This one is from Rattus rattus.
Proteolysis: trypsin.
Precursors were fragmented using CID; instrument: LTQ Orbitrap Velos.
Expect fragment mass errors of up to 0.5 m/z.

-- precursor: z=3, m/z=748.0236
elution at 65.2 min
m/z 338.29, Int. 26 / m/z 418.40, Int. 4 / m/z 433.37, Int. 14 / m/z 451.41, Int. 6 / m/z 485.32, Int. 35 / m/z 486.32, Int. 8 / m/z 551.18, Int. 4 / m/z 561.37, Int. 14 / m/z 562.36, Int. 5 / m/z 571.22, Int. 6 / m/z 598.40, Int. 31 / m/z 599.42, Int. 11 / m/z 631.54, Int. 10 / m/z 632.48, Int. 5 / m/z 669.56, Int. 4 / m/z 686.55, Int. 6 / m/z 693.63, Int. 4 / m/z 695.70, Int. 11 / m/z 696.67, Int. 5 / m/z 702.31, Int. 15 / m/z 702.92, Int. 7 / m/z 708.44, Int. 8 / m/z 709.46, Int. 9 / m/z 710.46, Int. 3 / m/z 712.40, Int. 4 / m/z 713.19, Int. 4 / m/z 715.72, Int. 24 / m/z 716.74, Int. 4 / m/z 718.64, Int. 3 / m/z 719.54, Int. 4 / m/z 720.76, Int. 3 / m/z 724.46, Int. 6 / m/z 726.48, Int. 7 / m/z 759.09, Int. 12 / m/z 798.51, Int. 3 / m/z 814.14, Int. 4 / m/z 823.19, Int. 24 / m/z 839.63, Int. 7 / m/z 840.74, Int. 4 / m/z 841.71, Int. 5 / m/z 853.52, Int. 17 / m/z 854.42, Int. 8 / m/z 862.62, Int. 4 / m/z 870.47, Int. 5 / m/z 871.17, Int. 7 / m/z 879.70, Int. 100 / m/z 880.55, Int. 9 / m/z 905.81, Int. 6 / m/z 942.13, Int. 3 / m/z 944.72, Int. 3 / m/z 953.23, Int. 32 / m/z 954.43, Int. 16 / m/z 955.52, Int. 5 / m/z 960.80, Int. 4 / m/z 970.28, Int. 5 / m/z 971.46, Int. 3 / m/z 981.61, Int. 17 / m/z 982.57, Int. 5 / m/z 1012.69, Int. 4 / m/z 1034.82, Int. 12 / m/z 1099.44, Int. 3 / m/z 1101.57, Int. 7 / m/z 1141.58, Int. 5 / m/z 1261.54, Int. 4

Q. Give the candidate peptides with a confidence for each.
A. [iTRAQ8plex]-QQYEQC[Carbamidomethyl]M[Oxidation]DLQLFYR (prob. 0.99)

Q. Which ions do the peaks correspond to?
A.
  338.29 y2+
  485.32 y3+
  598.40 y4+
  726.48 y5+
  839.63 y6+
  1101.57 y8+
  631.54 y9++
  695.70 y10++
  433.37 b1+
  561.37 b2+
  724.46 b3+
  853.52 b4+
  981.61 b5+
  1141.58 b6+
  702.31 b8++
  759.09 b9++
  823.19 b10++
  879.70 b11++
  953.23 b12++
  1034.82 b13++
  708.44 y5-H2O+
  709.46 y5-NH3+
  486.32 y3+ isotope
  562.36 b2+ isotope
  599.42 y4+ isotope
  710.46 y5-NH3+ isotope
  840.74 y6+ isotope
  854.42 b4+ isotope
  982.57 b5+ isotope

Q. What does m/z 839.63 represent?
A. Identity of m/z 839.63: y6+ - the last 6 residues (LQLFYR), charge 1+.